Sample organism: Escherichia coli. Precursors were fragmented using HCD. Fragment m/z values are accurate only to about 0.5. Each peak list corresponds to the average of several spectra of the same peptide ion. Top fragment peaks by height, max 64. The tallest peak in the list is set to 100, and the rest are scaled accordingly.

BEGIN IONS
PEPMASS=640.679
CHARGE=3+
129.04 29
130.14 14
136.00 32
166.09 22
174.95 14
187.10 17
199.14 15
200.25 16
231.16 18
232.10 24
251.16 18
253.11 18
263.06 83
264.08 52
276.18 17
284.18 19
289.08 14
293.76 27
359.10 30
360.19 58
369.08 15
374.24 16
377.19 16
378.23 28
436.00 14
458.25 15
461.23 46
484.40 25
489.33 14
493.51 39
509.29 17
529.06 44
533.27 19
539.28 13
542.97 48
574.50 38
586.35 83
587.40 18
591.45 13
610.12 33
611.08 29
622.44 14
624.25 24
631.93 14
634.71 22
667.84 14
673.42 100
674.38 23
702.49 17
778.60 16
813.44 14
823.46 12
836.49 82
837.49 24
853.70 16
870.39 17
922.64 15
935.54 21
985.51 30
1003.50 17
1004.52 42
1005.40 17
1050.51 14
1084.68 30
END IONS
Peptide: Q(pyro)LVHLKPADVYSPEAAAK
Estimated confidence: 99%
PTMs: cyclisation to pyroglutamate on Q1; Elemental formula: C88H138N22O26; Bond coverage: 10 of 17
Identified fragments: y4 at 360.19, y5 +E at 489.33, y6 +P at 586.35, y6^2 at 293.76, y7 +S at 673.42, y8 +Y at 836.49, y9 +V at 935.54, y10 +D at 1050.51, y12^2 +PA at 610.12, b4 at 461.23, b4^2 at 231.16, b5 +L at 574.50, b6 +K at 702.49, b8^2 +PA at 436.00, b9 +D at 985.51, b9^2 at 493.51, b10 +V at 1084.68, b10^2 at 542.97, b11^2 +Y at 624.25, b12^2 +S at 667.84, b9-H2O^2 at 484.40, precursor-H2O^3 at 634.71, immonium Y at 136.00, y6+i at 587.40, y7+i at 674.38, y8+i at 837.49